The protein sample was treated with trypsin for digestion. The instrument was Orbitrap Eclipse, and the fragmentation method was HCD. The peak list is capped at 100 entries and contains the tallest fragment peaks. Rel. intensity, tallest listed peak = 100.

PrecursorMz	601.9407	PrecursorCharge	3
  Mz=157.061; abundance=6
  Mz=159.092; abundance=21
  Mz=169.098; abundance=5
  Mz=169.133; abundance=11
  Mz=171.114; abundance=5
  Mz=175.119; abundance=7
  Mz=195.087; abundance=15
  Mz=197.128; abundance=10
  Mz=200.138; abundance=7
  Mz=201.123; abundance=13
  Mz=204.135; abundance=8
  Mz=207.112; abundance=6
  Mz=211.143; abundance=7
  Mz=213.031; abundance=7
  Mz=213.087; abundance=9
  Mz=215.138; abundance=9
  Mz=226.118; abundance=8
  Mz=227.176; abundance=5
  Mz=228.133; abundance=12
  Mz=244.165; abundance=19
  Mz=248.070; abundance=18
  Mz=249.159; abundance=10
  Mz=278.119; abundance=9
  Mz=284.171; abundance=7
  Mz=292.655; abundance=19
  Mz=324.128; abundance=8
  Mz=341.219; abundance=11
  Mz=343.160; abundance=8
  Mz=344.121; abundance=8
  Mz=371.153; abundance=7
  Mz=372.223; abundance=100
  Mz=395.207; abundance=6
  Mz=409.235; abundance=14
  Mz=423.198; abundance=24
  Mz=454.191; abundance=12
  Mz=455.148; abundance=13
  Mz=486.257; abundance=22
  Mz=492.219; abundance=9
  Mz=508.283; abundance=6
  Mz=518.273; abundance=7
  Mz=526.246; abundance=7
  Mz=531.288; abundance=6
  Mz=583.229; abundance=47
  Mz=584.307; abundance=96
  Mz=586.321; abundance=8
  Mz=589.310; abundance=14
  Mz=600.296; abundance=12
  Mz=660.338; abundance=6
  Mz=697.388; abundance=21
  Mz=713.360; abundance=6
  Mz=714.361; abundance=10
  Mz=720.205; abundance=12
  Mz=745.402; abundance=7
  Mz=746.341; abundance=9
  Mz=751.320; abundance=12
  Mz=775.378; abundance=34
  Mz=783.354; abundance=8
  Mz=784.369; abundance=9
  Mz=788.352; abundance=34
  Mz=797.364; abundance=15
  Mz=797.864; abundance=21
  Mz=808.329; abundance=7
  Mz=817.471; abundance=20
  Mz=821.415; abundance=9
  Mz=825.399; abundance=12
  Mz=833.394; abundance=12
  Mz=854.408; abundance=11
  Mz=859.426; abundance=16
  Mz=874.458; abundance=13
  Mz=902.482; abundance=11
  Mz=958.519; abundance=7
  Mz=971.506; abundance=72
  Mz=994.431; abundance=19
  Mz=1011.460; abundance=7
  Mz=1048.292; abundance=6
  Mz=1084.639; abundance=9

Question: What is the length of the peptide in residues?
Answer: 16 amino acid residues.

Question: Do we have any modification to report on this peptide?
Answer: Yes: carbamidomethylation on C2.

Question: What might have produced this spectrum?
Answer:
1) SC[Carbamidomethyl]EGGNDLPVWAYAHK - 0.99

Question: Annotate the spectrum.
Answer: 284.171 (y2) | 518.273 (y4) | 589.310 (y5) | 775.378 (y6) | 874.458 (y7) | 971.506 (y8) | 486.257 (y8++) | 714.361 (y13++) | 248.070 (b2) | 159.092 (imm. W)

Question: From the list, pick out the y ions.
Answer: y2, y4, y5, y6, y7, y8 and y13.

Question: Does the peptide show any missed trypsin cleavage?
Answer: No missed cleavages.

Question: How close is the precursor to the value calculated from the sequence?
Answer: The m/z should be 601.9421 in theory, so the error is -2.4 ppm.